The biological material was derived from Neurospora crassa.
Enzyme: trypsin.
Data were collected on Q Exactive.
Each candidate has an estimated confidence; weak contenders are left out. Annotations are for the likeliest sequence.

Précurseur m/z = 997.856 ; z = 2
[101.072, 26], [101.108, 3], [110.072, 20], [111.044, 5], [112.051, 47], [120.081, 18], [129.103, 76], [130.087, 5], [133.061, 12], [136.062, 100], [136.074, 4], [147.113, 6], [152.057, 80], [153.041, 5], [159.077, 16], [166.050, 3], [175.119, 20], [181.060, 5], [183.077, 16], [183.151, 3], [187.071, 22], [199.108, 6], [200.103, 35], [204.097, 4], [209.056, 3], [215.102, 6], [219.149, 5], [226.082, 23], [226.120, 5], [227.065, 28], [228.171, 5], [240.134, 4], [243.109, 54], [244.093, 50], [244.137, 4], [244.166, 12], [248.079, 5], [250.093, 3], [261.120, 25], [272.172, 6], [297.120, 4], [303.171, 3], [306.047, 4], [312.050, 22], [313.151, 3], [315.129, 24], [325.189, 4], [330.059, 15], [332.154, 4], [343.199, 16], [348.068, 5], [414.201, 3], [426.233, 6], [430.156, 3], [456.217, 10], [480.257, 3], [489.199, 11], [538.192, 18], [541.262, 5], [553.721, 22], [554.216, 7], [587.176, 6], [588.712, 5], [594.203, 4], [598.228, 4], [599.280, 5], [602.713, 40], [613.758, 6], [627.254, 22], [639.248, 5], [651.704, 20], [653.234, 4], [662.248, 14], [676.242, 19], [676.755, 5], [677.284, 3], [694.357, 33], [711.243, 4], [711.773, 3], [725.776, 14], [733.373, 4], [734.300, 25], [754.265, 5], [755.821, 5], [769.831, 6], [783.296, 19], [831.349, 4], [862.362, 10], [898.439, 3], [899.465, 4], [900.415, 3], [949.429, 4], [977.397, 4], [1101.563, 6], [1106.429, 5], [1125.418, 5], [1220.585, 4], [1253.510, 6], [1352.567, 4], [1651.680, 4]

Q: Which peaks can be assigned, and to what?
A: Q immonium (101.072), a1 (101.108), H immonium (110.072), F immonium (120.081), y1 (133.061), b2 (228.171), y2-H2O (243.109), y2-NH3 (244.093), y2 (261.120), y3-NH3 (315.129), b3-H2O (325.189), y3 (332.154), b3 (343.199), int. VDAQ (414.201), b4-H3PO4 (426.233), y4-NH3 (430.156), b9-H3PO4^2 (538.192), b5-H3PO4 (541.262), b9^2 (587.176), b10-H3PO4^2 (602.713), b5 (639.248), b10^2 (651.704), b11-H3PO4^2 (676.242), b12-H3PO4^2 (725.776), b6 (754.265), b13-H3PO4^2 (783.296)

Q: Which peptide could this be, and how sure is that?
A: KVDT[+79.9663]DDS[+79.9663]HDEFVDAQN (high)